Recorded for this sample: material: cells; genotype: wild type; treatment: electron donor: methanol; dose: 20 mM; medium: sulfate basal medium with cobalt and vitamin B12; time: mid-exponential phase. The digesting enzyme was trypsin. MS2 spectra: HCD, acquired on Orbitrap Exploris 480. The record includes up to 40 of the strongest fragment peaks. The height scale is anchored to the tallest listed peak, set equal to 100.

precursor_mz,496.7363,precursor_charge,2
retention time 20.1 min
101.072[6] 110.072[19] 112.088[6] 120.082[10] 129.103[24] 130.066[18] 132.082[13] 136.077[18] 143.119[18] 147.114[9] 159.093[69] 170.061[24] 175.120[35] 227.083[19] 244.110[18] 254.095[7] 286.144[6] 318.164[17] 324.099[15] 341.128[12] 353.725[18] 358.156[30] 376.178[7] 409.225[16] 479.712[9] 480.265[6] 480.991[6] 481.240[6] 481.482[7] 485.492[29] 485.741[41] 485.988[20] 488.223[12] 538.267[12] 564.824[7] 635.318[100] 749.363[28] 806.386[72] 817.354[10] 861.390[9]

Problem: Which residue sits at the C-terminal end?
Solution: Arginine, symbol R.

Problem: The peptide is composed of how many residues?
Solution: 8 residues.

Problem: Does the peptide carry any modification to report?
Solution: None.

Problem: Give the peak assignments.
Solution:
| m/z | ion |
|---|---|
| 635.318 | y5 |
| 806.386 | y7 |
| 159.093 | imm W |
| 175.120 | y1 |
| 358.156 | b3 |
| 749.363 | y6 |
| 136.077 | imm Y |
| 244.110 | b2 |
| 318.164 | y5++ |
| 409.225 | y3 |
| 538.267 | y4 |
| 488.223 | parent-NH3++ |
| 341.128 | b3-NH3 |
| 112.088 | imm R-NH3 |

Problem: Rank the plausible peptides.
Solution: {"WGNPEAYR": "99%"}

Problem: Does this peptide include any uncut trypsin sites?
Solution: Missed cleavages: none.

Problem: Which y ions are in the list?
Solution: y1, y3, y4, y5, y6 and y7.